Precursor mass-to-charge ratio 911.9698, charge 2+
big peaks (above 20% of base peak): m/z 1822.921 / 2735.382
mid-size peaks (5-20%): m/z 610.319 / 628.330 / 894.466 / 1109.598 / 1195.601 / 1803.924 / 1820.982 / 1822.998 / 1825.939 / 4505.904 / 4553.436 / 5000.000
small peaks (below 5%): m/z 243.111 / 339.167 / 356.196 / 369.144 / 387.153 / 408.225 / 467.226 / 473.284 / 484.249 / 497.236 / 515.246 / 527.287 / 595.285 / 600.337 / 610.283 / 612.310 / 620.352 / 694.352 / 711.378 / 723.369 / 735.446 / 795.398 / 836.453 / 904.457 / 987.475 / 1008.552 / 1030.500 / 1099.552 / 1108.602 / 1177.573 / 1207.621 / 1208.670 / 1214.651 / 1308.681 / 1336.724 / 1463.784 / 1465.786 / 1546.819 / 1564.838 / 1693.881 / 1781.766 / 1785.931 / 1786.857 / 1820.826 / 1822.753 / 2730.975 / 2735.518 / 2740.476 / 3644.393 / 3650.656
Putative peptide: EEQKLPFDLLSDFNK
Match confidence: 99%
Runners-up: n/a
Mods: none; Chemical formula: C83H127N19O27; Monoisotopic mass: 1821.9149 Da; Bond coverage: 9 of 14; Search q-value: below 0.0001; Order not fixed by the main ion series: P6-D8, S11-D12, F13-K15
Peak identities: 369.144 b3-H2O, 387.153 b3, 408.225 y3, 497.236 b4-H2O, 515.246 b4, 600.337 a5, 610.283 y5, 610.319 b5-H2O, 628.330 b5, 723.369 y6, 836.453 y7, 987.475 b8, 1195.601 y10, 1308.681 y11, 1546.819 y13-H2O, 1564.838 y13, 1693.881 y14, 1822.921 parent

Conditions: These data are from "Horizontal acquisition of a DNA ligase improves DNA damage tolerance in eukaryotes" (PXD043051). Taxon: Adineta vaga. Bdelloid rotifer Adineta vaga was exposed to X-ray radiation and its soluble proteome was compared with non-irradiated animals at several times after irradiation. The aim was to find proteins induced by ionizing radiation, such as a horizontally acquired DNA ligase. Recorded for this sample: material: whole animal soluble protein extract. Enzyme: trypsin. Measured on timsTOF Pro.